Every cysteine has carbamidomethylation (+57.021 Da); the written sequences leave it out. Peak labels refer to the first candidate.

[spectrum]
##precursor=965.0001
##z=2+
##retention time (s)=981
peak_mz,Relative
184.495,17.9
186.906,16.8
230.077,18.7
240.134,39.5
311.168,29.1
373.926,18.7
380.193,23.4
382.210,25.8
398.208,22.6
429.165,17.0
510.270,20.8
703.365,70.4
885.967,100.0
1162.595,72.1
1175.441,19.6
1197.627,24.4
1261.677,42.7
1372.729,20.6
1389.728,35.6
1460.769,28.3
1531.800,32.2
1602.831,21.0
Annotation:
703.365 y6
1162.595 y10
1261.677 y11
1389.728 y12
1460.769 y13
1531.800 y14
1602.831 y15
885.967 y17^2
398.208 b5
380.193 b5-H2O
240.134 internal APA
382.210 internal PAAAA
429.165 internal PSED
510.270 internal PAAAAQ
Shortlist:
1) SAPAAAAQVTTEKPSEDKK: 90%
Chemical formula: C81H137N23O31
Intensity explained: 77%
Cleavage: one end was not made by the enzyme
Stretches of unproven order: S1-A2, P3-A4, T10-K13, P14-K19

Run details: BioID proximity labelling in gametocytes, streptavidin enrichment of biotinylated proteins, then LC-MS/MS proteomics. Sample conditions: organism: Plasmodium falciparum. The protease used was trypsin. The peptide ions were fragmented by HCD.